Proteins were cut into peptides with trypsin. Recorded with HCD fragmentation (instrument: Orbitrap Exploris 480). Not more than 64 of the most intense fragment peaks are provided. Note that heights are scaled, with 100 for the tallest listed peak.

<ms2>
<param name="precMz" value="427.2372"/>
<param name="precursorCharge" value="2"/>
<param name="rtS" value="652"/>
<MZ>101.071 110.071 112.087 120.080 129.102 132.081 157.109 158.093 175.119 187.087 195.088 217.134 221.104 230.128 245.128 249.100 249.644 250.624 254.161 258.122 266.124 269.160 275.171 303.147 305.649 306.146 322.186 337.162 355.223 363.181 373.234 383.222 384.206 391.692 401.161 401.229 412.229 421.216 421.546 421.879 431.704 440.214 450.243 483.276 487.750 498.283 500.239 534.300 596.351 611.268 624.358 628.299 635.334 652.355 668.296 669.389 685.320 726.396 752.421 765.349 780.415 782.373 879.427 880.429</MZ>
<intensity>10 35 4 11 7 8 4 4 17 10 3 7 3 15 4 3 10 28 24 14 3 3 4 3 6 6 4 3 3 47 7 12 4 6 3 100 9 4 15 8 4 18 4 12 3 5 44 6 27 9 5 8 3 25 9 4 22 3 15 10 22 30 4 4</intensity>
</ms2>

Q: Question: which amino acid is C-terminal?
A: K = lysine.

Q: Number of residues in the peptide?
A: A total of 7 residues.

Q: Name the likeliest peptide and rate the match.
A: {"AWLAHQK": 0.98}

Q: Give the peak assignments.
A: 275.17 is y2+ +QK | 412.23 is y3+ +H | 483.28 is y4+ +A | 596.35 is y5+ +L | 258.12 is b2+ +AW | 129.10 is y1-H2O+ | 230.13 is a2+ | 101.07 is Q immonium | 110.07 is H immonium
Another precursor seems to contribute: RPFPPGQHGMR [z=3] - 175.12 is y1+ | 254.16 is b2+ | 363.18 is y3+ | 401.23 is b3+ | 498.28 is b4+ | 500.24 is y4+ | 628.30 is y5+ | 652.36 is b6+ | 685.32 is y6+ | 780.42 is b7+ | 782.37 is y7+ | 879.43 is y8+